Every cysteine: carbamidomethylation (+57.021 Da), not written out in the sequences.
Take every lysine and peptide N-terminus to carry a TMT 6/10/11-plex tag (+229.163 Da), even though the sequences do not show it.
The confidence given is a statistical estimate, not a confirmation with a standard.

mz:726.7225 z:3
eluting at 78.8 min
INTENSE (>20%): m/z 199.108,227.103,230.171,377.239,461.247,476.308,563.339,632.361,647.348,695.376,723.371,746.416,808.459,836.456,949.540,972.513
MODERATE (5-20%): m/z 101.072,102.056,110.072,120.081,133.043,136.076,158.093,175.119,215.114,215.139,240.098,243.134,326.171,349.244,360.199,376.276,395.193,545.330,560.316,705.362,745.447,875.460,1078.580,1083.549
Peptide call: FVSCLLEQPEVSVTGAGR (99%)
PTMs: only the fixed ones
Formula: C92[13C]4H157N24[15N]O30S
Bond coverage: 15 of 17
Protein match: Rab3 GTPase-activating protein catalytic subunit (Rab3gap1, Q80UJ7)
Organism: Mus musculus
Measured neutral mass: 2177.146 Da
Fragment ions: 175.119 -> y1, 360.199 -> y4, 461.247 -> y5, 560.316 -> y6, 647.348 -> y7, 746.416 -> y8, 875.460 -> y9, 972.513 -> y10, 377.239 -> b1, 476.308 -> b2, 563.339 -> b3, 723.371 -> b4, 836.456 -> b5, 949.540 -> b6, 1078.580 -> b7, 158.093 -> y1-NH3, 215.114 -> y2-NH3, 1083.549 -> y11-NH3, 545.330 -> b3-H2O, 705.362 -> b4-H2O, 349.244 -> a1, 695.376 -> a4, 808.459 -> a5, 199.108 -> int(PE-CO), 215.139 -> int(LE-CO), 227.103 -> int(PE), 243.134 -> int(LE), 326.171 -> int(PEV), 101.072 -> Q immonium, 102.056 -> E immonium, 120.081 -> F immonium, 133.043 -> C(cam) immonium, 230.171 -> intact tag

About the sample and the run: The sample was prepared from Mus musculus. Conditions of this sample: material: skeletal muscle. Proteins were proteolysed with trypsin. The peptides were measured on Q Exactive HF.